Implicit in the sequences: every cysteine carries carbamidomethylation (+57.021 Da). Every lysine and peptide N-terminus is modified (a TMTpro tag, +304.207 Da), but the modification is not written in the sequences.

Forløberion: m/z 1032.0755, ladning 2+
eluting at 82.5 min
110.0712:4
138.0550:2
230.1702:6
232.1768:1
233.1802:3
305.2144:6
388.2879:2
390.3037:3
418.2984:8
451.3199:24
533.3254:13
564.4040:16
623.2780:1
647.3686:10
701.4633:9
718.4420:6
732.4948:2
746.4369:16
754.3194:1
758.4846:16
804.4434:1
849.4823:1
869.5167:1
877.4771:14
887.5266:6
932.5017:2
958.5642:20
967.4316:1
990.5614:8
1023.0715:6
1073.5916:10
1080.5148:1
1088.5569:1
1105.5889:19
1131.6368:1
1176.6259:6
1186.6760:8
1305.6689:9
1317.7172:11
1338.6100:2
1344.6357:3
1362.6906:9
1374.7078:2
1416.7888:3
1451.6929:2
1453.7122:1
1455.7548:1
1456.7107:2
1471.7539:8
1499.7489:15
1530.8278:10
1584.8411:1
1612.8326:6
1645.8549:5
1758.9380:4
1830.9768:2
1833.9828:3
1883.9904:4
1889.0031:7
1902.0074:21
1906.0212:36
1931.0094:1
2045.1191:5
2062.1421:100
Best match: LDNVMLDAEGHIK [0.99]
Molecular formula: C78[13C]14H153N19[15N]4O27S; Monoisotopic mass: 2062.1378 Da; Mass error: -0.7 ppm; Explained intensity: 58%; Backbone bonds with an ion: 12 of 12; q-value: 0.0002; Source protein: Protein kinase C gamma type (Prkcg, P63319); Residues: 483-495; Taxon: Rattus norvegicus
Fragment matches:
- 451.3199: y_1
- 958.5642: y_6
- 1105.5889: b_7
- 564.4040: y_2
- 758.4846: y_4
- 746.4369: b_4
- 1499.7489: b_11
- 877.4771: b_5
- 533.3254: b_2
- 1317.7172: y_9
- 647.3686: b_3
- 1073.5916: y_7
- 1530.8278: y_11
- 1305.6689: b_9
- 701.4633: y_3
- 1362.6906: b_10
- 1471.7539: a_11
- 990.5614: b_6
- 418.2984: b_1
- 1186.6760: y_8
- 1176.6259: b_8
- 1612.8326: b_12
- 305.2144: intact tag
- 718.4420: a_4
- 887.5266: y_5
- 1023.0715: precursor-H2O²⁺
- 1645.8549: y_12
- 110.0712: imm H
- 390.3037: a_1
- 1416.7888: y_10
- 849.4823: a_5
- 1088.5569: b_7-NH3
- 869.5167: y_5-H2O
- 1584.8411: a_12

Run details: Origin (species): Rattus norvegicus. Conditions of this sample: material: hippocampus; time: young adult (8 weeks old at start); tmt mix: ethanol gavage and water gavage rats; fraction: 1. Proteins were proteolysed with trypsin. Run on Q Exactive HF.